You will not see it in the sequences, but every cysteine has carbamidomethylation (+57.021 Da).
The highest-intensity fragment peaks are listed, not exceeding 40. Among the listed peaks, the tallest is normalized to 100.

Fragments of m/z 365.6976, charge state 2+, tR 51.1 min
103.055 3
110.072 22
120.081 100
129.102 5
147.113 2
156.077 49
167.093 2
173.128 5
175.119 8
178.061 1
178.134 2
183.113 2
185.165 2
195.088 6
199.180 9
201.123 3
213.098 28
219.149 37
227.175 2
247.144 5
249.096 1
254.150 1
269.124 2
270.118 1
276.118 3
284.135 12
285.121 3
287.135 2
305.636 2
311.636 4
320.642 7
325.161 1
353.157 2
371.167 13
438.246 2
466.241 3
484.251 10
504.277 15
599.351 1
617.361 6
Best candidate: FVLSAGH, secure
Elemental formula: C34H51N9O9
Calculated mass: 729.3810 Da
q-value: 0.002
Precursor neutral mass: 729.381 Da
Peptide ends: one end was not made by the enzyme
Order not fixed by the main ion series: F1-V2
Fragment annotation: 110.072 -> H immonium, 120.081 -> F immonium, 156.077 -> y1, 173.128 -> internal LS-CO, 183.113 -> internal LS-H2O, 195.088 -> y2-H2O, 201.123 -> internal LS, 213.098 -> y2, 219.149 -> a2, 247.144 -> b2, 284.135 -> y3, 353.157 -> y4-H2O, 371.167 -> y4, 466.241 -> y5-H2O, 484.251 -> y5

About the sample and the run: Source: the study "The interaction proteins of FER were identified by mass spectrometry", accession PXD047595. The sample analysed here came from Arabidopsis thaliana. Experimental condition: genotype: FER-GFP transgenic; treatment: FER-GFP pull-down. Proteolysis: trypsin. The mass spectrometer used was Q Exactive Plus, with HCD as the fragmentation method.